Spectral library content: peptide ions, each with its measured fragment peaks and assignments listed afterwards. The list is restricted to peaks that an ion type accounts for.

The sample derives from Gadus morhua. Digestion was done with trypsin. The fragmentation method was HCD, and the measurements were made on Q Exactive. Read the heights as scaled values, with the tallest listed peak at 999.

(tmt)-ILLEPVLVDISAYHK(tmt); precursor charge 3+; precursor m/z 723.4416
110.0716[116] [imm. H]
136.0757[57] [imm. Y]
169.1335[84] [int(PV-28)]
185.1649[31] [int(VL-28)]
197.1284[66] [int(PV)]
201.1234[41] [int(IS)]
213.1598[25] [int(VL)]
230.1702[261] [cleaved tag]
257.1709[157] [y2(2+)]
298.1394[18] [int(DIS-18)]
301.1293[25] [int(YH)]
310.2123[60] [int(PVL)]
315.2592[48] [a1]
316.1501[19] [int(DIS)]
328.1865[86] [int(LVD)]
338.7023[59] [y3(2+)]
343.2540[114] [b1]
374.2207[31] [y4(2+)]
376.2755[431] [y1]
417.7370[68] [y5(2+)]
456.3382[184] [b2]
474.2790[26] [y6(2+)]
495.3254[17] [y2-18]
513.3348[442] [y2]
524.3079[48] [int(PVLVD)]
541.4278[19] [a3]
569.4223[237] [b3]
670.4705[59] [a4]
676.3978[216] [y3]
698.4654[999] [b4]
747.4351[149] [y4]
795.5179[86] [b5]
816.4573[18] [y5-18]
834.4673[272] [y5]
866.5917[72] [a6]
876.5756[17] [b6-18]
894.5863[493] [b6]
947.5510[69] [y6]
1007.6697[167] [b7]
1062.5776[144] [y7]
1106.7405[24] [b8]
1161.6464[68] [y8]
1221.7653[95] [b9]
1274.7340[20] [y9]
P(correct): 0.99